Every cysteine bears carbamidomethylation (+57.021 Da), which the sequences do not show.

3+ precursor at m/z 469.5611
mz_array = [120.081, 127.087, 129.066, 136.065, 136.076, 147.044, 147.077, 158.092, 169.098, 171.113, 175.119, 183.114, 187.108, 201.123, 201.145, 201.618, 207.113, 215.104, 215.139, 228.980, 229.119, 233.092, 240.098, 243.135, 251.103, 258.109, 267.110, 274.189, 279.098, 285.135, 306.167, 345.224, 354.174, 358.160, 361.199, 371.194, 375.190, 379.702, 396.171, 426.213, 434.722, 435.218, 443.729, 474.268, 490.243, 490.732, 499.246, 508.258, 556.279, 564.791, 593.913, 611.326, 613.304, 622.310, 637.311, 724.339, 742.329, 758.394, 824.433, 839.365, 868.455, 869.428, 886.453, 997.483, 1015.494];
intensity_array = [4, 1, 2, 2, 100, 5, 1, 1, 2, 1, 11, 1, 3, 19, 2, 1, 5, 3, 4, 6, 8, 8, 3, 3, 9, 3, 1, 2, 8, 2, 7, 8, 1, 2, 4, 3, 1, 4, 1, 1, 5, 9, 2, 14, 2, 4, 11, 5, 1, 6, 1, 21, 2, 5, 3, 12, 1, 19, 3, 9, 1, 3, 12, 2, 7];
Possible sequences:
- YDLEQFHEAVR (confidence 99%)
Mods: none
Formula: C63H91N17O20
Calculated monoisotopic mass: 1405.6626 Da
Explained intensity: 79%
Bond coverage: 10 of 10
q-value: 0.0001
Assignments: immonium F (120.081) | immonium Y (136.076) | y1-NH3 (158.092) | AV internal (171.113) | y1 (175.119) | DL-CO internal (201.123) | LE-CO internal (215.139) | DL internal (229.119) | EQ-H2O internal (240.098) | LE internal (243.135) | a2 (251.103) | EQ internal (258.109) | HE internal (267.110) | y2 (274.189) | b2 (279.098) | FH internal (285.135) | y5++ (306.167) | y3 (345.224) | DLE internal (358.160) | LEQ internal (371.194) | y6++ (379.702) | y7-H2O++ (434.722) | y7-NH3++ (435.218) | y7++ (443.729) | y4 (474.268) | y8-H2O++ (499.246) | y8++ (508.258) | y9-NH3++ (556.279) | y9++ (564.791) | y5 (611.326) | y10-H2O++ (613.304) | y10++ (622.310) | y6 (758.394) | y7-NH3 (869.428) | y7 (886.453) | y8-H2O (997.483) | y8 (1015.494)

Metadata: Conditions of this sample: organism: Metallosphaera javensis; material: whole cells; treatment: none (host monoculture). The peptides come from proteins digested with trypsin. For these measurements the instrument was Orbitrap Exploris 480 and fragmentation was done by HCD.